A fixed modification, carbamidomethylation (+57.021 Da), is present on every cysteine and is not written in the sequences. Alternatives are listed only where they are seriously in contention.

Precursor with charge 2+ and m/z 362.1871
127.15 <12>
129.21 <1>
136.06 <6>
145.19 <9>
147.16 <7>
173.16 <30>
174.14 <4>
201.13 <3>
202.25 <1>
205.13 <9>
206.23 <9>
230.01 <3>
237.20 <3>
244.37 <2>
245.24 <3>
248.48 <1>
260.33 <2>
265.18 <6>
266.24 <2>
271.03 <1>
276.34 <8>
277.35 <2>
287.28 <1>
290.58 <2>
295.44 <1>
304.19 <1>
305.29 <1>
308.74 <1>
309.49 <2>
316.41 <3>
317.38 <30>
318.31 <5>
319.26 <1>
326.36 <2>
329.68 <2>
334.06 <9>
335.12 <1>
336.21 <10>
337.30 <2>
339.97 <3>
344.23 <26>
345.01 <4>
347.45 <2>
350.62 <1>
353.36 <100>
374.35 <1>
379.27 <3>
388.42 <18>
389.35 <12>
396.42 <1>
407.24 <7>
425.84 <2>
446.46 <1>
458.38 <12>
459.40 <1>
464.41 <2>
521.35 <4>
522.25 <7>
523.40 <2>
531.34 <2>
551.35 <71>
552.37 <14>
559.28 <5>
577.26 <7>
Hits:
1) GDYAGIK 99%
Modifications: none | Elemental formula: C32H50N8O11 | Monoisotopic mass: 722.3599 Da | Mass error: -0.4 ppm | Share of listed intensity explained: 66% | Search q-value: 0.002 | Source protein: Alcohol dehydrogenase 1 (ADH1, P00330) | Species: Saccharomyces cerevisiae | Observed mass: 722.360 Da | Residues the ladder does not order: none
Assigned peaks:
- imm(Y), 136.06
- a2, 145.19
- y1, 147.16
- b2, 173.16
- y2, 260.33
- y5^2, 276.34
- y3, 317.38
- y6^2, 334.06
- b3, 336.21
- precursor-H2O^2, 353.36
- a4, 379.27
- y4, 388.42
- b4, 407.24
- y5, 551.35
- y5 iso1, 552.37
- b6-H2O, 559.28
- b6, 577.26

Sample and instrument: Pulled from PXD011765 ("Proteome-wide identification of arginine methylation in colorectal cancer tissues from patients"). The sample comes from Homo sapiens. The sample: material: colon tumour tissue, pooled from 10 patients; clinical group: colorectal cancer stage II and III. Cleavage enzyme: trypsin. Instrument: LTQ Orbitrap Velos (fragmentation by CID). Low-resolution MS/MS; allow 0.5 m/z on fragment masses.